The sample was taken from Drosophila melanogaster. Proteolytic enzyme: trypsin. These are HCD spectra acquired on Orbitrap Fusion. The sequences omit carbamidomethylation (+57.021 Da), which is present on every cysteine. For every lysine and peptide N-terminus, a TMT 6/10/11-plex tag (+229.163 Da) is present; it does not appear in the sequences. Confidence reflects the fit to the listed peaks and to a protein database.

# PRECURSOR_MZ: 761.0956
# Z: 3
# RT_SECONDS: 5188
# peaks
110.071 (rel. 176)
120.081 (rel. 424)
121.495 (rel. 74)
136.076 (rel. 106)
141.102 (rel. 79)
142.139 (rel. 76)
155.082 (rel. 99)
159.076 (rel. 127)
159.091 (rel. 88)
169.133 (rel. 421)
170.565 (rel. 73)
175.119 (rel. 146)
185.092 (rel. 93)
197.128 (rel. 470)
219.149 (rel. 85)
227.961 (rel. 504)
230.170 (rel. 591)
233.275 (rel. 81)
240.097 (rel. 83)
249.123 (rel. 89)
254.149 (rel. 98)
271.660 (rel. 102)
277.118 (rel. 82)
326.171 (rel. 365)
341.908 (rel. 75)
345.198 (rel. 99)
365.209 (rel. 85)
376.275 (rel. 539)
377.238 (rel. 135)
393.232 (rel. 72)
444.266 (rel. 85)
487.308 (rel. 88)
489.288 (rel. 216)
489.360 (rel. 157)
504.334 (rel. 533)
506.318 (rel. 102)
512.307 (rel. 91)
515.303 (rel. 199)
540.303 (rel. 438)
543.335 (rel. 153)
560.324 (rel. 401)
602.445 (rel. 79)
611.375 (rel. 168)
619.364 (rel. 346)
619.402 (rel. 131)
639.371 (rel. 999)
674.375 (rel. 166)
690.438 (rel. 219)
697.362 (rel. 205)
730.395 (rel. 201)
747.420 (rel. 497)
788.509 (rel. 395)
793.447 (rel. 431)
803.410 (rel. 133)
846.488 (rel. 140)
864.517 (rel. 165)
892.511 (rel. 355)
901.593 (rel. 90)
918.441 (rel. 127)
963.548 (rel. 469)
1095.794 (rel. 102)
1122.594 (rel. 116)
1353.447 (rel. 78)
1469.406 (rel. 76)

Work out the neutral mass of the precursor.
By the relation M = (m/z − 1.00728) × 3, M is 2280.265 Da.

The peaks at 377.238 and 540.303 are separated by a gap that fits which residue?
The residue matching the gap of 163.065 is tyrosine (Y), residue mass 163.063.

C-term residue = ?
K, that is, lysine.

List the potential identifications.
  FYVPGVAPVEFVQDQK (confidence 99%)

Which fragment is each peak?
- immonium F, 120.081
- immonium Y, 136.076
- internal PG, 155.082
- internal VP-CO, 169.133
- internal VP, 197.128
- intact tag, 230.170
- internal EF-CO, 249.123
- internal VPG, 254.149
- internal EF, 277.118
- internal PVE, 326.171
- y4-H2O++, 365.209
- y1+, 376.275
- b1+, 377.238
- y2-NH3+, 487.308
- y2+, 504.334
- a2+, 512.307
- b2+, 540.303
- a3+, 611.375
- y3+, 619.364
- b3+, 639.371
- y4-NH3+, 730.395
- y4+, 747.420
- b5+, 793.447
- y5+, 846.488
- a6+, 864.517
- b6+, 892.511
- b7+, 963.548
- y7+, 1122.594

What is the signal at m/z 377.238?
m/z 377.238 is b1+: the first residue (F), charge 1+.

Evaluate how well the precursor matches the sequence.
The calculated value is m/z 761.0926, and the resulting error is +3.9 ppm.

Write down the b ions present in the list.
b1, b2, b3, b5, b6 and b7.

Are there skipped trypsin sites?
It has none.